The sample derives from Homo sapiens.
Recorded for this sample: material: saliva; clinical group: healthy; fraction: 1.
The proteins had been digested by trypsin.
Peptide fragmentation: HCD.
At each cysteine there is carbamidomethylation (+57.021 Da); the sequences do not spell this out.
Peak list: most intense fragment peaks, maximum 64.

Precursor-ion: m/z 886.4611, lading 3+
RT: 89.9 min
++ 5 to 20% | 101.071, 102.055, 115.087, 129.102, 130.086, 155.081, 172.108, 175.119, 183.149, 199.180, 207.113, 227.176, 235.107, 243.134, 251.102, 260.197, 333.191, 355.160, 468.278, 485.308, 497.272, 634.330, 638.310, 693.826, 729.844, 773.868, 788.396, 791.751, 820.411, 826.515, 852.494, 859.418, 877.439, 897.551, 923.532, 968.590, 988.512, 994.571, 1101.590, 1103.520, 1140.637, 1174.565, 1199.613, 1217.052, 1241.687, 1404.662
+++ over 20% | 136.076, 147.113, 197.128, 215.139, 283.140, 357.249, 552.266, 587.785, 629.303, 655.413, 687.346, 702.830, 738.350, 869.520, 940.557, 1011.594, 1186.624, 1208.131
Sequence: ELPGQTLHWGPEATEAAGR[Deamidated]GLQPLK, probability 50%; ELPGQTLHWGPEATEAAGRGLQ[Deamidated]PLK, probability 40%
Source protein: Protein scribble homolog (SCRIB, Q14160) | Position in protein: 1241-1265 | Protein's organism: Homo sapiens
Fragment matches, taking the likeliest candidate:
101.071,imm(Q)
102.055,a1+
129.102,y1-H2O+
130.086,y1-NH3+
147.113,y1+
155.081,int PG
215.139,a2+
243.134,b2+
260.197,y2+
283.140,int PGQ
355.160,int GPEA
357.249,y3+
468.278,y4-NH3+
485.308,y4+
497.272,int PGQTL
634.330,int PGQTLH
655.413,y6+
852.494,y8-NH3+
859.418,b16++
869.520,y8+
923.532,y9-NH3+
940.557,y9+
994.571,y10-NH3+
1011.594,y10+
1140.637,y11+
1208.131,y23++
1241.687,y12+